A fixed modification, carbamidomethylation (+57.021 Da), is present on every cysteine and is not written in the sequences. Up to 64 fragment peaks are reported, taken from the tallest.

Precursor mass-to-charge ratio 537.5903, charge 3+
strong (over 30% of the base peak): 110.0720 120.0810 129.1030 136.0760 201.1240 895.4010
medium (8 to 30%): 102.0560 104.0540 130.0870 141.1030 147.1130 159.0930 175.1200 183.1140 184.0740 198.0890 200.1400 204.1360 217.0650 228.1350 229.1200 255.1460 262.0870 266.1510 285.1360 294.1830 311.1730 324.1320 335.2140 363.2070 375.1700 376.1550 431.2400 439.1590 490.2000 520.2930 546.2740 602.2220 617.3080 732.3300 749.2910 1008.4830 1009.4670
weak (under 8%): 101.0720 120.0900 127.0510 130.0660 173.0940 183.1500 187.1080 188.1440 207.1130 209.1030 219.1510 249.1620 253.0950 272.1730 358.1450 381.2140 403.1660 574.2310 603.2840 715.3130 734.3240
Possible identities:
1. DLM(+15.99)NILYDADHFK (prob. 99%)
Modifications: oxidation on M3 | Monoisotopic mass: 1609.7446 Da | Error: +2.7 ppm | Explained intensity: 71% | Source protein: Nucleolar GTP-binding protein 1 (NCU05289, Q7S908) | Protein positions: 78-90 | Organism: Neurospora crassa | Order taken from the database: D1-L2
Peaks accounted for:
104.0540	imm M
110.0720	imm H
120.0810	imm F
129.1030	y(1)-H2O
130.0870	y(1)-NH3
136.0760	imm Y
147.1130	y(1)
200.1400	int(NI-CO)
201.1240	a(2)
228.1350	int(NI)
229.1200	b(2)
253.0950	int(DH)
262.0870	int(M(+15.99)N)
285.1360	int(HF)
294.1830	y(2)
324.1320	int(ADH)
358.1450	b(3)-H2O
375.1700	int(LM(+15.99)N)
376.1550	b(3)
431.2400	y(3)
439.1590	int(DADH)
490.2000	b(4)
546.2740	y(4)
603.2840	b(5)
617.3080	y(5)
715.3130	y(6)-NH3
732.3300	y(6)
895.4010	y(7)
1008.4830	y(8)

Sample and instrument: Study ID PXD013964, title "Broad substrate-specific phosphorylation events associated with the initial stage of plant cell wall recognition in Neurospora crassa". The sample was sourced from Neurospora crassa. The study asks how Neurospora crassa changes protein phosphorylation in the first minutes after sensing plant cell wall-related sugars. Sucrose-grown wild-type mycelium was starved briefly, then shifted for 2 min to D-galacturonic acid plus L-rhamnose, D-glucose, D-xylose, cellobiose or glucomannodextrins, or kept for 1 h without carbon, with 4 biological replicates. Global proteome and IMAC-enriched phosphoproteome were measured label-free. The sample: strain: FGSC 2489; genotype: wild type; medium: Vogel's salts, pre-grown on 2% sucrose; treatment: D-xylose; dose: 2 mM; time: 2 minute. Enzyme: trypsin. These spectra were measured on Q Exactive.